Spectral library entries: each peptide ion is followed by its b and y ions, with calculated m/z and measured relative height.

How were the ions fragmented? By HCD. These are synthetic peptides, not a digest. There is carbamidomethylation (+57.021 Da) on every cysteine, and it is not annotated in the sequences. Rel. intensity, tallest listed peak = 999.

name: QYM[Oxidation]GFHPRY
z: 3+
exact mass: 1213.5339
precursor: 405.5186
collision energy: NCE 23
peak	mass	Abund	ion
1	182.08	319	y1
2	218.12	48	y3++
3	286.65	112	y4++
4	360.18	51	y5++
5	388.70	999	y6++
6	435.24	640	y3
7	462.21	403	y7++
8	543.74	197	y8++
9	572.29	166	y4
10	776.38	38	y6

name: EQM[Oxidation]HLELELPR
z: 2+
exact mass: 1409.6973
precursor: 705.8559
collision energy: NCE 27
peak	mass	Abund	ion
1	175.12	86	y1
2	258.11	195	b2
3	272.17	486	y2
4	385.26	480	y3
5	405.14	98	b3
6	503.79	350	y8++
7	514.30	258	y4
8	542.20	171	b4
9	577.31	569	y9++
10	627.38	439	y5
11	641.33	169	y10++
12	655.29	232	b5
13	756.43	999	y6
14	784.33	168	b6
15	869.51	737	y7
16	897.41	61	b7
17	1006.57	586	y8
18	1026.46	198	b8
19	1139.54	106	b9
20	1153.60	139	y9

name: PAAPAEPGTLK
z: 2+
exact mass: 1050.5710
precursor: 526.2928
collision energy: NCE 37
peak	mass	Abund	ion
1	147.11	114	y1
2	169.10	999	b2
3	240.13	493	b3
4	260.20	54	y2
5	337.19	22	b4
6	361.24	17	y3
7	406.73	289	y8++
8	442.25	44	y9++
9	515.32	769	y5
10	537.27	29	b6
11	644.36	81	y6
12	715.40	126	y7
13	812.45	586	y8
14	883.49	246	y9
15	954.53	138	y10